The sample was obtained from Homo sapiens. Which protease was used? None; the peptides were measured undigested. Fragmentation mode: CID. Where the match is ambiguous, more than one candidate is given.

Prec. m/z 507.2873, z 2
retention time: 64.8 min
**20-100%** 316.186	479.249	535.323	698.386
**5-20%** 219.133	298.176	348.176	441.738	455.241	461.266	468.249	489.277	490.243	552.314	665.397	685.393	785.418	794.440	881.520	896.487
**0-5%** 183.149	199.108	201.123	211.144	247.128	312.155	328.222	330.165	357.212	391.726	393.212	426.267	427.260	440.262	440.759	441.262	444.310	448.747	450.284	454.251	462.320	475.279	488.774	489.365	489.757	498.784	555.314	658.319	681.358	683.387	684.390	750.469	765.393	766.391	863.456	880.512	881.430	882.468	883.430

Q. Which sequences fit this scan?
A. LPPNLYPTV
ID confidence: very high
Lower-ranked matches: nothing close

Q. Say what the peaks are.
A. b6 698.386, y3 316.186, b5 535.323, y4 479.249, y7-H2O 785.418, b8 896.487, y3-H2O 298.176, y2 219.133, int PT 199.108, b2 211.144, y2-H2O 201.123, a2 183.149, b6-NH3 681.358, y8-H2O 882.468

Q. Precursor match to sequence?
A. Referenced to the computed m/z of 507.2869, the error is +0.7 ppm.

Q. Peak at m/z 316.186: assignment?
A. The signal at m/z 316.186 corresponds to y3, namely the last 3 residues (PTV), charge 1+.

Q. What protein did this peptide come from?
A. Ran-binding protein 9 (RANBP9, Q96S59), residues 308 to 316.

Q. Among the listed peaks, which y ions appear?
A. y2, y3 and y4.